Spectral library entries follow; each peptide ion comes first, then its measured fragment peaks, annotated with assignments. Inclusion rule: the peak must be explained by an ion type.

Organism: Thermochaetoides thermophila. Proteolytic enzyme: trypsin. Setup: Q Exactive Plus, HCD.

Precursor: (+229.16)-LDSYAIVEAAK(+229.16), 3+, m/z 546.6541
102.055	2	E immonium
136.075	15	Y immonium
173.091	1	int EA-CO
185.164	2	int IV-CO
201.086	1	int EA
201.123	5	int VE-CO
213.159	2	int IV
224.159	2	y2++
229.118	8	int VE
230.170	8	whole tag
300.154	2	int VEA
343.253	1	b1
376.275	29	y1
447.312	38	y2
458.281	4	b2
518.349	43	y3
527.301	1	b3-H2O
629.380	6	y4-H2O
647.391	43	y4
680.381	4	a4
690.365	2	b4-H2O
708.375	28	b4
746.460	14	y5
751.417	5	a5
779.412	100	b5
864.500	5	a6
892.496	57	b6
991.564	7	b7
Chance of being right: 0.99

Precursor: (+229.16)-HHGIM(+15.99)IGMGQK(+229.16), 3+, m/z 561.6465
110.071	6	H immonium
143.117	2	int GI-CO
171.112	2	int GI
195.087	2	int HG
230.170	21	whole tag
233.131	6	int IM(+15.99)-CO
244.156	2	y2-NH3++
252.647	11	b2++
261.126	5	int IM(+15.99)
281.157	66	b3++
318.147	9	int GIM(+15.99)
337.699	49	b4++
339.233	5	a1
367.228	22	b1
376.275	41	y1
402.211	5	b5-H2O++
411.217	100	b5++
455.206	2	int HGIM(+15.99)
467.759	10	b6++
476.292	5	a2
487.265	3	b7-H2O++
487.307	6	y2-NH3
496.269	36	b7++
504.287	20	b2
504.333	17	y2
544.329	5	y3-NH3
590.301	2	b9++
646.399	7	a4
658.853	3	y10++
674.392	21	b4
692.395	36	y4
732.388	8	y5-NH3
749.416	86	y5
757.428	7	b5-CH4SO
821.425	8	b5
862.501	29	y6
927.528	3	b7-CH4SO
945.537	12	y7-CH4SO
991.530	3	b7
1009.534	3	y7
Chance of being right: 0.99

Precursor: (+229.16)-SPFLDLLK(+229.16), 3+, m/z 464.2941
120.080	3	F immonium
201.123	9	int LD-CO
229.118	7	int LD
230.170	12	whole tag
245.128	1	int PF
245.183	1	y2++
289.207	2	a1
317.201	19	b1
359.247	2	y1-NH3
376.274	86	y1
386.259	1	a2
414.253	2	b2
473.238	2	int PFLD
489.358	72	y2
533.327	14	a3
561.322	70	b3
602.442	15	y3
646.412	4	a4
674.406	12	b4
717.469	17	y4
771.423	1	b5-H2O
789.433	100	b5
830.556	1	y5
874.523	1	a6
902.517	10	b6
Chance of being right: 0.99

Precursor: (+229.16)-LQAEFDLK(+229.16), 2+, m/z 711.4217
101.071	4	Q immonium
102.055	4	E immonium
120.080	27	F immonium
230.170	100	whole tag
315.259	13	a1
343.253	31	b1
376.275	63	y1
471.311	25	b2
489.358	62	y2
514.355	5	a3
542.349	13	b3
604.387	13	y3
643.396	8	a4
653.383	15	b4-H2O
671.391	24	b4
702.912	13	prec-NH3++
751.456	20	y4
800.447	13	b5-H2O
818.455	9	b5
880.499	15	y5
933.486	68	b6
951.533	23	y6
1046.572	12	b7
1061.580	8	y7-H2O
1062.567	9	y7-NH3
1079.594	23	y7
Chance of being right: 0.99

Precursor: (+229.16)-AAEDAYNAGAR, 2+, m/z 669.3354
112.086	6	R-NH3 immonium
136.075	21	Y immonium
158.092	15	y1-NH3
175.119	40	y1
229.129	8	y2-NH3
230.169	76	whole tag
273.211	21	a1
286.150	15	y3-NH3
301.205	29	b1
303.175	7	y3
344.249	5	a2
357.186	8	y4-NH3
372.242	15	b2
374.214	8	y4
471.231	10	y5-NH3
488.258	9	y5
501.283	14	b3
616.312	90	b4
651.317	9	y6
660.330	31	prec-H2O++
660.823	17	prec-NH3++
687.349	51	b5
722.356	100	y7
837.379	23	y8
850.413	40	b6
936.461	9	a7
964.456	32	b7
966.423	16	y9
1035.486	22	b8
1037.461	45	y10
1092.508	16	b9
Chance of being right: 0.99